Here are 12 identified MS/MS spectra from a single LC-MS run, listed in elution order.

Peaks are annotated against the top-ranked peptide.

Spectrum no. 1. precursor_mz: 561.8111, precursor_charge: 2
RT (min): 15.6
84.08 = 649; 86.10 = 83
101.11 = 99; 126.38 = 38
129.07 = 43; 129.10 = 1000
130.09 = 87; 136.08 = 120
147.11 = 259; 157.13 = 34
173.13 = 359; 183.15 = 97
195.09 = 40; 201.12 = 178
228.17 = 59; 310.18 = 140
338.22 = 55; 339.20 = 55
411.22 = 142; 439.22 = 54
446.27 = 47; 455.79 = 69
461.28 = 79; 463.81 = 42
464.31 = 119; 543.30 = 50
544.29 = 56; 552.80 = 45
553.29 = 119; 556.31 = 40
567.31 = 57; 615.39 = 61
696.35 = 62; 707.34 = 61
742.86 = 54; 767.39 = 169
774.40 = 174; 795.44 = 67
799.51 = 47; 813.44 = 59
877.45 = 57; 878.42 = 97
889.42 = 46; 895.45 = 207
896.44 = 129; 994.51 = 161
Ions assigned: imm K-NH3 84.08 | a1 101.11 | y1-H2O 129.10 | y1-NH3 130.09 | imm Y 136.08 | y1 147.11 | b2 228.17 | y2 310.18 | b3-H2O 338.22 | b3-NH3 339.20 | y3 411.22 | y8-H2O^2+ 439.22 | precursor-H2O^2+ 552.80 | precursor-NH3^2+ 553.29 | b5 556.31 | y5 567.31 | y6 696.35 | y7 767.39 | b8-H2O 795.44 | b8 813.44 | y8-H2O 877.45 | y8-NH3 878.42 | y8 895.45 | y9 994.51
Candidate: KVQAEGVTYK (confidence 99%)
PTMs: none; Formula: C50H83N13O16; Monoisotopic mass: 1121.6081 Da; Error: -0.4 ppm; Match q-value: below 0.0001; Residues whose order the peaks leave open: G6-V7

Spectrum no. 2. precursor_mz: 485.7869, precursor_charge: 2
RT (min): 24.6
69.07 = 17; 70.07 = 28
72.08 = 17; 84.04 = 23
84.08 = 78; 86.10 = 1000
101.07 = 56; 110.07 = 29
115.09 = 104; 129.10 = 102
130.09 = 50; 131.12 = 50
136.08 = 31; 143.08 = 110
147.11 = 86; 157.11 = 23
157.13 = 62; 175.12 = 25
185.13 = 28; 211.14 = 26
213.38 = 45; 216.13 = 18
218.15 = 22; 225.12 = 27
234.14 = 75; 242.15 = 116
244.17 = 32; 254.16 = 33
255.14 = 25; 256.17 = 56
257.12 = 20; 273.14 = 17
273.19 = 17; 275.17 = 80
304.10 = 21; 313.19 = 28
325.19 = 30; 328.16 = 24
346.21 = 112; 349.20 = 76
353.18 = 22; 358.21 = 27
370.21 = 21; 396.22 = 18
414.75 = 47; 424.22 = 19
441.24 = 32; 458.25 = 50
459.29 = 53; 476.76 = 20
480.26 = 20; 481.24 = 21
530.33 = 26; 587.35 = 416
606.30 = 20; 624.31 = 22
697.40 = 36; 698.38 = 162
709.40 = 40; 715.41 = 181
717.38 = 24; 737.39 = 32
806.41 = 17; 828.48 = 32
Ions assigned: imm Q-NH3 84.04 | imm K-NH3 84.08 | imm L/I 86.10 | imm Q 101.07 | a2 115.09 | y1-H2O 129.10 | y1-NH3 130.09 | b2 143.08 | y1 147.11 | internal AI-CO 157.13 | internal AI 185.13 | y2 218.15 | internal IQ 242.15 | internal QGA 257.12 | y3 275.17 | internal AIQ 313.19 | y4 346.21 | y8^2+ 358.21 | internal AIQG 370.21 | y9^2+ 414.75 | b5 441.24 | y5 459.29 | y6 530.33 | y7 587.35 | y8-NH3 698.38 | y8 715.41 | y9 828.48
Candidate: AAIQGAIAGAK (confidence 99%)
PTMs: none; Formula: C42H75N13O13; Monoisotopic mass: 969.5607 Da; Error: -1.5 ppm; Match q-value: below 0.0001; Residues whose order the peaks leave open: none

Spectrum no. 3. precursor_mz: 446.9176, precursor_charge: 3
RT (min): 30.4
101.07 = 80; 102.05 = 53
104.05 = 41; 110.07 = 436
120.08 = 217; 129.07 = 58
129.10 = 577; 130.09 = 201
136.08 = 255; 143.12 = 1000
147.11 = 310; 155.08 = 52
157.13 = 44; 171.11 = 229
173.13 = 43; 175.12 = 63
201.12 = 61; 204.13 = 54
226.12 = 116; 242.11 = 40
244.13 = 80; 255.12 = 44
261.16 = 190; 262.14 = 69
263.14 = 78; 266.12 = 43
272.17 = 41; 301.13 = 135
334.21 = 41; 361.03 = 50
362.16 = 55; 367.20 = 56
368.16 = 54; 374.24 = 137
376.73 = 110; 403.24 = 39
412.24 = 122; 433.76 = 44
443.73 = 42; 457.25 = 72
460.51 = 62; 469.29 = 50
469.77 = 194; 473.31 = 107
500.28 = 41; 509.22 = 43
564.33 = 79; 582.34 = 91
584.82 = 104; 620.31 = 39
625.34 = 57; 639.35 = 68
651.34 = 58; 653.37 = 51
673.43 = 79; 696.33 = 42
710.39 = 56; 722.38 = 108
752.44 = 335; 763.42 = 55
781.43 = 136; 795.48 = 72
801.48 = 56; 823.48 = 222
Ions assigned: imm Q 101.07 | imm E 102.05 | imm H 110.07 | y1-H2O 129.10 | y1-NH3 130.09 | a2 143.12 | y1 147.11 | b2 171.11 | internal SL-CO 173.13 | internal SL 201.12 | y2-NH3 244.13 | y2 261.16 | internal HQ 266.12 | y3 374.24 | y8^2+ 469.77 | y4 473.31 | y10^2+ 584.82 | y6 673.43 | y7 801.48
Candidate: GLTEHQSLVLNK (confidence 99%)
PTMs: none; Formula: C58H99N17O19; Monoisotopic mass: 1337.7303 Da; Error: +0.5 ppm; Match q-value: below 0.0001; Residues whose order the peaks leave open: G1-L2, T3-E4, S7-L8

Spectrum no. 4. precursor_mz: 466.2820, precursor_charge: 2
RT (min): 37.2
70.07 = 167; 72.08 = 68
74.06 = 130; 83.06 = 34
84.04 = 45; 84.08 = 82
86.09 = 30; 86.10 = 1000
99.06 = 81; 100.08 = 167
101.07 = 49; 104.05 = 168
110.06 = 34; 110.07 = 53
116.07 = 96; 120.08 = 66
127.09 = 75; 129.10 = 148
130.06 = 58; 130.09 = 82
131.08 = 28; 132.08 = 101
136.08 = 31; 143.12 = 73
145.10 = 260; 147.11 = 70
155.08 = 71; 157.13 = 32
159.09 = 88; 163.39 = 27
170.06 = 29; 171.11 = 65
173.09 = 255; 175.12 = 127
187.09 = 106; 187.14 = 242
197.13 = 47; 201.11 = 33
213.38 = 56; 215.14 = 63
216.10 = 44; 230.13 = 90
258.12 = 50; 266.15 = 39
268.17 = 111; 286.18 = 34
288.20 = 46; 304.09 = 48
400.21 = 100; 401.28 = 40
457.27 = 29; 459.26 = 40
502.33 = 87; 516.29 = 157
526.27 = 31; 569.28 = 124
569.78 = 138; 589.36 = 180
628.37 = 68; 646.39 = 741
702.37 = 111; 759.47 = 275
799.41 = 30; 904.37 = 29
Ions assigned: imm T 74.06 | imm L/I 86.10 | internal LG-CO 143.12 | a2 145.10 | b2-H2O 155.08 | internal LG 171.11 | b2 173.09 | y1 175.12 | internal TL-CO 187.14 | internal TL-H2O 197.13 | internal TL 215.14 | b3-H2O 268.17 | y5-H2O^2+ 286.18 | y2 288.20 | y3 401.28 | precursor-H2O^2+ 457.27 | y4 502.33 | y5 589.36 | y6-H2O 628.37 | y6 646.39 | y7 759.47
Candidate: ATLGSTILR (confidence 99%)
PTMs: none; Formula: C40H74N12O13; Monoisotopic mass: 930.5498 Da; Error: -0.4 ppm; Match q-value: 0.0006; Residues whose order the peaks leave open: A1-T2

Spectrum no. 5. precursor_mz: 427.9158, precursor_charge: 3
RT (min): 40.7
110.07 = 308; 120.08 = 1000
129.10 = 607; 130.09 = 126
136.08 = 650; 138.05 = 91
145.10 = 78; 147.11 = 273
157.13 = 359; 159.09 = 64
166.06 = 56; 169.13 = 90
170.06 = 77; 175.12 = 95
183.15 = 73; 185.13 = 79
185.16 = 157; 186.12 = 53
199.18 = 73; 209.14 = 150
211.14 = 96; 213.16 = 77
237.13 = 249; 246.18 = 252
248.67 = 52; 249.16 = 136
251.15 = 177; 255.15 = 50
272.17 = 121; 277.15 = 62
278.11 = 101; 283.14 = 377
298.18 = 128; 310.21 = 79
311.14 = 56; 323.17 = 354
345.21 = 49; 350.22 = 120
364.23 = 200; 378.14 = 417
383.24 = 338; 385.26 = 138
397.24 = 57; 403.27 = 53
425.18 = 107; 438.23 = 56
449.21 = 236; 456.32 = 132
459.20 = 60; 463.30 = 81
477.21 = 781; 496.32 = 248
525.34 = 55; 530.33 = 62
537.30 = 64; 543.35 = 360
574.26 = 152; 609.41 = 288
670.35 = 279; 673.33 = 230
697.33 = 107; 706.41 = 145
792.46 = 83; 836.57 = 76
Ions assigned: imm H 110.07 | y1-H2O 129.10 | y1-NH3 130.09 | y1 147.11 | y2 246.18 | y4^2+ 248.67 | internal PVL 310.21 | internal IHV 350.22 | internal LIH 364.23 | b3 378.14 | y3 383.24 | y7^2+ 403.27 | a4 449.21 | b4-H2O 459.20 | internal VLIH 463.30 | b4 477.21 | y4 496.32 | b5 574.26 | y5 609.41 | b6 673.33
Candidate: [Gln->pyro-Glu]-QEHVPVLIHVK (confidence 99%)
PTMs: cyclisation to pyroglutamate on the N-terminus; Formula: C60H96N16O15; Monoisotopic mass: 1280.7241 Da; Error: +1.1 ppm; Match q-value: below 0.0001; Residues whose order the peaks leave open: Q1-H3

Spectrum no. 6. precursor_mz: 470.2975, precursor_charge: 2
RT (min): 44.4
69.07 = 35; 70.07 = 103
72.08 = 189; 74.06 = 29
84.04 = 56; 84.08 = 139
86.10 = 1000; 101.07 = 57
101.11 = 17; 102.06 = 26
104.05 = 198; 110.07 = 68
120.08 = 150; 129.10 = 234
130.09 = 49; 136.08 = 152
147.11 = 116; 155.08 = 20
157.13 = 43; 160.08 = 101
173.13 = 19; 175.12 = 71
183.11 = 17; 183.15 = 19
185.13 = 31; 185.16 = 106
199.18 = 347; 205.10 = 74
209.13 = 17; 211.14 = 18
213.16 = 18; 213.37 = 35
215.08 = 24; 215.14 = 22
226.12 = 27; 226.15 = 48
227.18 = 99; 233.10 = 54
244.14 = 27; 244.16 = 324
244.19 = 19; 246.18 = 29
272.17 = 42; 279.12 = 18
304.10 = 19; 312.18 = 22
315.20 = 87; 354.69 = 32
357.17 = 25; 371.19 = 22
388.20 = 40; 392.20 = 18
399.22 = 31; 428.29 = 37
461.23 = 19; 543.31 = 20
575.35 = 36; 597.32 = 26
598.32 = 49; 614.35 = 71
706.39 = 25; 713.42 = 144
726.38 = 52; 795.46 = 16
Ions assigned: imm P 70.07 | imm V 72.08 | imm K-NH3 84.08 | imm L/I 86.10 | imm K 101.11 | y1-H2O 129.10 | y1-NH3 130.09 | y1 147.11 | internal IA-CO 157.13 | internal IA 185.13 | internal IV-CO 185.16 | a2 199.18 | internal IV 213.16 | y2-H2O 226.15 | b2 227.18 | y2 244.16 | y3 315.20 | internal IVAD 399.22 | y4 428.29 | y5 543.31 | y6-NH3 597.32 | y6 614.35 | y7 713.42
Candidate: LIVADIAPK (confidence 99%)
PTMs: none; Formula: C44H78N10O12; Monoisotopic mass: 938.5801 Da; Error: +0.4 ppm; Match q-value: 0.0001; Residues whose order the peaks leave open: none

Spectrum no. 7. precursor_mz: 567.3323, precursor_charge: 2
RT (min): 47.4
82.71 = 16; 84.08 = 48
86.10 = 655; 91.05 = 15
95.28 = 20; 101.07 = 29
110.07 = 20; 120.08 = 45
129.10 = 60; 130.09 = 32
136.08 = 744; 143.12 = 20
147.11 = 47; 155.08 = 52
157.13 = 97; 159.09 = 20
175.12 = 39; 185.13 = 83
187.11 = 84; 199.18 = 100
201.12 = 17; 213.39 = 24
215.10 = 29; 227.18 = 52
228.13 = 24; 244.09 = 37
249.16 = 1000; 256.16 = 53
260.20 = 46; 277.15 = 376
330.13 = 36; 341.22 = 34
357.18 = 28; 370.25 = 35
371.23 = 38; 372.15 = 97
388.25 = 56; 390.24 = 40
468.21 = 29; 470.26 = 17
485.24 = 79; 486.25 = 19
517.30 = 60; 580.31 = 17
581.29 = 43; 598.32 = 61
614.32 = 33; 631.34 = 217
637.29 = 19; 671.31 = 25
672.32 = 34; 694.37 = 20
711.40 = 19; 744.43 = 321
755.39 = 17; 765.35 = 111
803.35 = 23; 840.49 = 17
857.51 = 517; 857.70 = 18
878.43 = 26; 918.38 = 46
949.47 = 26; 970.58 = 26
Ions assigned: imm K-NH3 84.08 | imm L/I 86.10 | imm Q 101.07 | y1-H2O 129.10 | y1-NH3 130.09 | imm Y 136.08 | y1 147.11 | internal II-CO 199.18 | internal II 227.18 | internal LN 228.13 | internal NE 244.09 | a2 249.16 | y2 260.20 | b2 277.15 | internal ILN 341.22 | internal LNE 357.18 | y3-H2O 370.25 | y3-NH3 371.23 | internal NEQ 372.15 | y3 388.25 | b3 390.24 | internal ILNE 470.26 | internal LNEQ 485.24 | y4 517.30 | y5-NH3 614.32 | y5 631.34 | y6 744.43 | y7-NH3 840.49 | y7 857.51 | y8 970.58
Candidate: YIILNEQLK (confidence 99%)
PTMs: none; Formula: C53H88N12O15; Monoisotopic mass: 1132.6492 Da; Error: +0.7 ppm; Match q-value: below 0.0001; Residues whose order the peaks leave open: none
Apparently also in the isolation window: ALAIGADEAFR/2 at m/z 567.30, with y1 175.12 | b2 185.13 | b3 256.16 | y5 637.29 | y7 765.35 | y9 949.47

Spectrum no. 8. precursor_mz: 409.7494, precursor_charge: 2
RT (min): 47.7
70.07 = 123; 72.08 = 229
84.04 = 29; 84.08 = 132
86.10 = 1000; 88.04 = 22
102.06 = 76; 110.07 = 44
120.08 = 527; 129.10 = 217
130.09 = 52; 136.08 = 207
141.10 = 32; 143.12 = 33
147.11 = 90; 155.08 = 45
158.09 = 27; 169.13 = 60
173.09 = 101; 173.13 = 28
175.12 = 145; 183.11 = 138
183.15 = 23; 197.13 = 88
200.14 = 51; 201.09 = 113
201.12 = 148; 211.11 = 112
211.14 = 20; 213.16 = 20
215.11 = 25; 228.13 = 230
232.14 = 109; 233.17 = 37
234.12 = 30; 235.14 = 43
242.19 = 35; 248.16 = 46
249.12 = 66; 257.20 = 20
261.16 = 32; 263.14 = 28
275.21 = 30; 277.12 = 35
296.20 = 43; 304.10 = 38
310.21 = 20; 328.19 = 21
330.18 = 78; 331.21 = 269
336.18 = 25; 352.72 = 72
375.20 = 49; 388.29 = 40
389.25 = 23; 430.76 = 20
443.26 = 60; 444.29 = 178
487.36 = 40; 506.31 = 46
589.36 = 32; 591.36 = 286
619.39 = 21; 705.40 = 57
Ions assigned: imm V 72.08 | imm L/I 86.10 | imm F 120.08 | y1-NH3 158.09 | y1 175.12 | a2 200.14 | b2-NH3 211.11 | internal LV 213.16 | y2-NH3 215.11 | b2 228.13 | y2 232.14 | internal FL-CO 233.17 | internal FL 261.16 | y3 331.21 | b3 375.20 | y4 444.29 | y5 591.36 | y6 705.40
Candidate: LNFLVGR (confidence 99%)
PTMs: none; Formula: C38H63N11O9; Monoisotopic mass: 817.4810 Da; Error: +3.9 ppm; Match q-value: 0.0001; Residues whose order the peaks leave open: none

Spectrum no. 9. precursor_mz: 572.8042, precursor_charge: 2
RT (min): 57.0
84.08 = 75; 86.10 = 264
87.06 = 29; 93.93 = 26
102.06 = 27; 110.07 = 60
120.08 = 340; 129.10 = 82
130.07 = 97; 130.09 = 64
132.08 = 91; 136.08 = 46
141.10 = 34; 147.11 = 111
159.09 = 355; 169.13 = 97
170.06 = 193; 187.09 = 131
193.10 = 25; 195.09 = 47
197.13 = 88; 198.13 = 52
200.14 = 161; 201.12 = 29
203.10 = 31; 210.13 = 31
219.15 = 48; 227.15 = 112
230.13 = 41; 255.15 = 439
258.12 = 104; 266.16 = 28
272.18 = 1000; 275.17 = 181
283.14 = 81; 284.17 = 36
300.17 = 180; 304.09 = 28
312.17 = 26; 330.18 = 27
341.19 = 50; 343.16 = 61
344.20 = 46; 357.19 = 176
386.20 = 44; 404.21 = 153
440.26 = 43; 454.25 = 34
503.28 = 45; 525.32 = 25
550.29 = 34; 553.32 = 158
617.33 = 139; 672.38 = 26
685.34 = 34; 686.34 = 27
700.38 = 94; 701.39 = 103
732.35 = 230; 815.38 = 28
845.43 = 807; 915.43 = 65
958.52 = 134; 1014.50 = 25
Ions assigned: imm K-NH3 84.08 | imm L/I 86.10 | imm N 87.06 | imm E 102.06 | y1-H2O 129.10 | y1-NH3 130.09 | y1 147.11 | imm W 159.09 | y2-NH3 201.12 | a2 272.18 | y3 275.17 | b2 300.17 | internal LDN 343.16 | y4-H2O 386.20 | y4 404.21 | y5 503.28 | y6 617.33 | y7 732.35 | y8 845.43 | y9 958.52
Candidate: WILDNVEGAK (confidence 99%)
PTMs: none; Formula: C52H81N13O16; Monoisotopic mass: 1143.5924 Da; Error: +1.2 ppm; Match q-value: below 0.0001; Residues whose order the peaks leave open: G8-A9

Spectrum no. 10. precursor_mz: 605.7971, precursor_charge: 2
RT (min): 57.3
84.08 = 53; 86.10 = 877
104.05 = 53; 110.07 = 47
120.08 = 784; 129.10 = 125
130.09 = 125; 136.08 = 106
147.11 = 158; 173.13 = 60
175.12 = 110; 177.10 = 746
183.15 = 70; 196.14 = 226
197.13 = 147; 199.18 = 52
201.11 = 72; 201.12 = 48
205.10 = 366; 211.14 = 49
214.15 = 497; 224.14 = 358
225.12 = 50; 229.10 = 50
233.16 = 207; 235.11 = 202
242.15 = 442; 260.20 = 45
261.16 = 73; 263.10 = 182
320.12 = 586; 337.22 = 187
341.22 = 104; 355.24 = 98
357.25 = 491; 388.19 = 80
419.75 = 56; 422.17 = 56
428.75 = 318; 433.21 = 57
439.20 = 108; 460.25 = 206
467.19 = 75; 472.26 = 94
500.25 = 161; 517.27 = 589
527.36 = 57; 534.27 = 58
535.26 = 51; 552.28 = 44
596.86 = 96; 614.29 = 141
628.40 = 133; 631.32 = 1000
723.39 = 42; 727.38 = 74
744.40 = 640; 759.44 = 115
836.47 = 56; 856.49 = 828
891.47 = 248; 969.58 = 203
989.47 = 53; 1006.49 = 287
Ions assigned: imm L/I 86.10 | imm F 120.08 | y1 175.12 | a2 177.10 | b2 205.10 | internal FL-CO 233.16 | internal FD-CO 235.11 | internal FL 261.16 | internal FD 263.10 | b3 320.12 | a4 439.20 | y4 460.25 | b4 467.19 | y5 517.27 | y6-NH3 614.29 | y6 631.32 | y7-NH3 727.38 | y7 744.40 | y8 891.47 | y9-NH3 989.47 | y9 1006.49
Candidate: GFDFLNGPSTR (confidence 99%)
PTMs: none; Formula: C54H79N15O17; Monoisotopic mass: 1209.5778 Da; Error: +1.5 ppm; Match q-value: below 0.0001; Residues whose order the peaks leave open: G1-F2, P8-T10

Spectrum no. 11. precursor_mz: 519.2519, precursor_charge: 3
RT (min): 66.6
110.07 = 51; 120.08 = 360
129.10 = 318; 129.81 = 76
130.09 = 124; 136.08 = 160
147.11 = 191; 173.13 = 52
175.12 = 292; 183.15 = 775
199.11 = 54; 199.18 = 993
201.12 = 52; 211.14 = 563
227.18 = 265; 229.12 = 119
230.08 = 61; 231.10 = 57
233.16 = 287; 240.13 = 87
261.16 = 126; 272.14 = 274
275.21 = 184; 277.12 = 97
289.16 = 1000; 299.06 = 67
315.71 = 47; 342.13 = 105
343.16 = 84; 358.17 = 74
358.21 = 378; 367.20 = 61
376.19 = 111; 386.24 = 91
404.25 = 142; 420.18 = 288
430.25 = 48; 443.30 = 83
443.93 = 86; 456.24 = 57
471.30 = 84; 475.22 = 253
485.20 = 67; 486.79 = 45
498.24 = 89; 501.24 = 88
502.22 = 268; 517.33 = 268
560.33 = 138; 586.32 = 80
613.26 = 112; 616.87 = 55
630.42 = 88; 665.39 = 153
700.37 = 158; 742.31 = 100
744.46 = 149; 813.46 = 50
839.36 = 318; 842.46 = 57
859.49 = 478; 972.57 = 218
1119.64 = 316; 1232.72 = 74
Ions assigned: imm F 120.08 | y1-H2O 129.10 | y1-NH3 130.09 | imm Y 136.08 | y1 147.11 | b2 277.12 | b3-H2O 358.17 | y3 367.20 | b3 376.19 | y7^2+ 420.18 | y4 498.24 | y5 613.26 | y6 742.31 | y7 839.36
Candidate: EFVVEIPEDMGYK (confidence 99%)
PTMs: none; Formula: C71H106N14O23S; Monoisotopic mass: 1554.7276 Da; Error: +4.0 ppm; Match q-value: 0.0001; Residues whose order the peaks leave open: E1-F2, V4-I6, G11-Y12

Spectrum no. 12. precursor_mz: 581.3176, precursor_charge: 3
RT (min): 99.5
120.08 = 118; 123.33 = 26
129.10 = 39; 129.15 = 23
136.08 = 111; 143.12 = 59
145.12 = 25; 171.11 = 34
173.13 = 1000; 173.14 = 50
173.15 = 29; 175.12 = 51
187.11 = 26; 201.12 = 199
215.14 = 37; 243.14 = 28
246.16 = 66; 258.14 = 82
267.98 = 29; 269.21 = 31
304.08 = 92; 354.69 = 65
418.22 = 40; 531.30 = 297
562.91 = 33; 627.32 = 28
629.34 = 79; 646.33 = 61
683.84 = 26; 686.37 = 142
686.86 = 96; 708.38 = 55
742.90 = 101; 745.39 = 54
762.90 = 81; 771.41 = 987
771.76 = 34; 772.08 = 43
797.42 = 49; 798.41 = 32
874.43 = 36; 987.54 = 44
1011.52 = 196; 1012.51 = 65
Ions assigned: internal LG-CO 143.12 | internal LG 171.11 | a2 173.13 | y1 175.12 | b2 201.12 | b3 258.14 | y3 418.22 | y4 531.30 | y10^2+ 629.34 | y5 646.33 | y11^2+ 686.37 | y12^2+ 742.90 | y13-NH3^2+ 762.90 | y13^2+ 771.41
Candidate: SLGLNNRLEVDLGWR (confidence 99%)
PTMs: none; Formula: C76H124N24O23; Monoisotopic mass: 1740.9271 Da; Error: +2.2 ppm; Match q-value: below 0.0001; Residues whose order the peaks leave open: S1-L2, N6-V10, G13-W14

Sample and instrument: Source organism: Maribacter sp. MAR_2009_72. Recorded for this sample: strain: MAR_2009_72 (DSM 29384); material: cells; medium: HaHa_100V with 0.3 g/L casamino acids; treatment: galactose; dose: 2 g/L; time: harvest at OD600 0.25. Cleavage enzyme: trypsin. Instrument: Q Exactive HF, HCD.